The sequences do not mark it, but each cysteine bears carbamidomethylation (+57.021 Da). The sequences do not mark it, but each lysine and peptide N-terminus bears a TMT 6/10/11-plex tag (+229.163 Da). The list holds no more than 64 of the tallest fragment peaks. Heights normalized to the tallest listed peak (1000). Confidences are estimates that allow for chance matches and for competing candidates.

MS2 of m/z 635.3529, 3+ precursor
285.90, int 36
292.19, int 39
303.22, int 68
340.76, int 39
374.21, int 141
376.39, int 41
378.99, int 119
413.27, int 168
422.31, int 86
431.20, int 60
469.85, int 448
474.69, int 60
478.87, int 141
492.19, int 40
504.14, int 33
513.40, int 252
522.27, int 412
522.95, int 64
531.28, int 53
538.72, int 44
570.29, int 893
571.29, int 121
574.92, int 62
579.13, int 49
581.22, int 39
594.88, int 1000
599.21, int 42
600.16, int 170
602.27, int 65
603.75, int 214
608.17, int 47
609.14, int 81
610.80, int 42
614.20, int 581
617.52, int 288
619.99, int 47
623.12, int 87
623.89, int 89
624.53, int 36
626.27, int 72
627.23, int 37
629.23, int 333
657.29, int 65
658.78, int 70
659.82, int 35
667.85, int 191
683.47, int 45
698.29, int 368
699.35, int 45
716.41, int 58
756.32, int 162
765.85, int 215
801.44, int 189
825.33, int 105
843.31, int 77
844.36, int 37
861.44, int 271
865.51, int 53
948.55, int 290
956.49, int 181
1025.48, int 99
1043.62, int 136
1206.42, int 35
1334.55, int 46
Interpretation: GELQVSLSYQPVAQR
Probability correct: 99%
Competing matches: n/a
Modifications: only the fixed ones | Formula: C81[13C]4H139N22[15N]O26 | Calculated mass: 1903.0366 Da | Error: +0.1 ppm | Matched intensity: 75% | Backbone bonds with an ion: 11 of 14 | Organism: Mus musculus
Matched peaks:
285.90, int 36 <?>
292.19, int 39 <?>
303.22, int 68 <y2>
340.76, int 39 <?>
374.21, int 141 <y3>
376.39, int 41 <?>
378.99, int 119 <b5^2>
413.27, int 168 <?>
422.31, int 86 <b6^2 or y7-18^2>
431.20, int 60 <y7^2>
469.85, int 448 <b7-18^2>
474.69, int 60 <y8^2>
478.87, int 141 <b7^2>
492.19, int 40 <?>
504.14, int 33 <?>
513.40, int 252 <b8-18^2>
522.27, int 412 <b8^2>
522.95, int 64 <?>
531.28, int 53 <y9^2>
538.72, int 44 <?>
570.29, int 893 <y5>
571.29, int 121 <y5 isotope>
574.92, int 62 <y10^2>
579.13, int 49 <?>
581.22, int 39 <?>
594.88, int 1000 <b9-18^2>
599.21, int 42 <?>
600.16, int 170 <?>
602.27, int 65 <?>
603.75, int 214 <b9^2>
608.17, int 47 <?>
609.14, int 81 <?>
610.80, int 42 <?>
614.20, int 581 <?>
617.52, int 288 <?>
619.99, int 47 <?>
623.12, int 87 <?>
623.89, int 89 <?>
624.53, int 36 <y11^2>
626.27, int 72 <?>
627.23, int 37 <?>
629.23, int 333 <precursor-18^3>
657.29, int 65 <b4>
658.78, int 70 <b10-18^2>
659.82, int 35 <?>
667.85, int 191 <b10^2>
683.47, int 45 <?>
698.29, int 368 <y6>
699.35, int 45 <y6 isotope>
716.41, int 58 <b11^2>
756.32, int 162 <b5>
765.85, int 215 <b12^2>
801.44, int 189 <b13^2>
825.33, int 105 <b6-18>
843.31, int 77 <b6>
844.36, int 37 <b6 isotope>
861.44, int 271 <y7>
865.51, int 53 <b14^2>
948.55, int 290 <y8>
956.49, int 181 <b7>
1025.48, int 99 <b8-18>
1043.62, int 136 <b8>
1206.42, int 35 <?>
1334.55, int 46 <b10>

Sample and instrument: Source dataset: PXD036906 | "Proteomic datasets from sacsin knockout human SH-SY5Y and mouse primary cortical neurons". The sample was prepared from Mus musculus. The proteins underwent trypsin digestion. These are CID spectra. Fragment m/z values are accurate only to about 0.5.